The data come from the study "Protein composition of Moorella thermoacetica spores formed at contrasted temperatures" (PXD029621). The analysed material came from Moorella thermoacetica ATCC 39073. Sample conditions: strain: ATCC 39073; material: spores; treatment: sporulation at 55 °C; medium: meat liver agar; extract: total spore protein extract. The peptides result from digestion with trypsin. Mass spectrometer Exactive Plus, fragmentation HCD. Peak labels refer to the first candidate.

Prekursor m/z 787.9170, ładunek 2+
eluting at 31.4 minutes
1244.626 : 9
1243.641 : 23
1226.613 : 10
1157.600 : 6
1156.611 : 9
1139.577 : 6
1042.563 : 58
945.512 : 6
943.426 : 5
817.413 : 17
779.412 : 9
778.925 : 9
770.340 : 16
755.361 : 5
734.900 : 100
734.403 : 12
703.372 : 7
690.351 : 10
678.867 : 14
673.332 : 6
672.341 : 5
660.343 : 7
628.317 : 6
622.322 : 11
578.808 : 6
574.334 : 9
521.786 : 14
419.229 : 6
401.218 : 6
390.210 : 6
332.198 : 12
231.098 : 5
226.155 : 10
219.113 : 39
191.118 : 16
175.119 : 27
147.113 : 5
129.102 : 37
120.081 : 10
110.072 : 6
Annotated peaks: 175.119 is y1, 390.210 is y3, 574.334 is y5, 703.372 is y6, 817.413 is y7, 945.512 is y8, 1042.563 is y9, 521.786 is y9 2+, 1156.611 is y10, 578.808 is y10 2+, 1243.641 is y11, 622.322 is y11 2+, 678.867 is y12 2+, 219.113 is b2, 332.198 is b3, 419.229 is b4, 1139.577 is y10-NH3, 1226.613 is y11-NH3, 401.218 is b4-H2O, 191.118 is a2, 779.412 is parent-NH3 2+, 226.155 is int. PK, 120.081 is imm F
Leading candidate: AFISNPKNEALQSR - 0.99
Theoretical neutral mass: 1573.8213 Da
Precursor error: -1.1 ppm
Share of listed intensity explained: 57%
Cleavages seen: 10 of 13
Residues whose order the peaks leave open: A1-F2, A10-L11, Q12-S13